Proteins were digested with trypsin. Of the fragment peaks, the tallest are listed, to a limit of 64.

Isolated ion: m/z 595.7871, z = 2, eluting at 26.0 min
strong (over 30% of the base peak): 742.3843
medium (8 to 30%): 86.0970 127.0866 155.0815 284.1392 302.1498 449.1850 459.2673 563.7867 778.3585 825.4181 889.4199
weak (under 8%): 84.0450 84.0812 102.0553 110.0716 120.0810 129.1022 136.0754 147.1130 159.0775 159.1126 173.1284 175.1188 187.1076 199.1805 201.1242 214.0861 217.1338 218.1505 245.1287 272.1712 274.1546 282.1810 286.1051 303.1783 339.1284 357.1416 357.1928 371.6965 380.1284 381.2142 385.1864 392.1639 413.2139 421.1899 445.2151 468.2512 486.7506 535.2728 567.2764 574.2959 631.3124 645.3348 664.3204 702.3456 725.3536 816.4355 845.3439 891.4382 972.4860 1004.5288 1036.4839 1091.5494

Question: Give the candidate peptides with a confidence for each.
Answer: {"GPFM(ox)PADGVQR": "99%"}

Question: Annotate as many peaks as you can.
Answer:
84.0450  immonium Q-NH3
120.0810  immonium F
127.0866  a2
155.0815  b2
175.1188  y1
217.1338  internal-PF-CO
245.1287  internal-PF
274.1546  a3
284.1392  b3-H2O
302.1498  b3
303.1783  y2
371.6965  y7^2
385.1864  b4-CH4SO
392.1639  internal-PFM(ox)
413.2139  y8-CH4SO^2
421.1899  a4
445.2151  y8^2
449.1850  b4
459.2673  y4
535.2728  y10-CH4SO^2
563.7867  precursor-CH4SO^2
567.2764  y10^2
574.2959  y5
645.3348  y6
725.3536  y7-NH3
742.3843  y7
825.4181  y8-CH4SO
889.4199  y8
972.4860  y9-CH4SO
1036.4839  y9

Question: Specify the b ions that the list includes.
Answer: b2, b3 and b4.

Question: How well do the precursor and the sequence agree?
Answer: Taking 595.7848 as the calculated m/z, the error equals +3.9 ppm.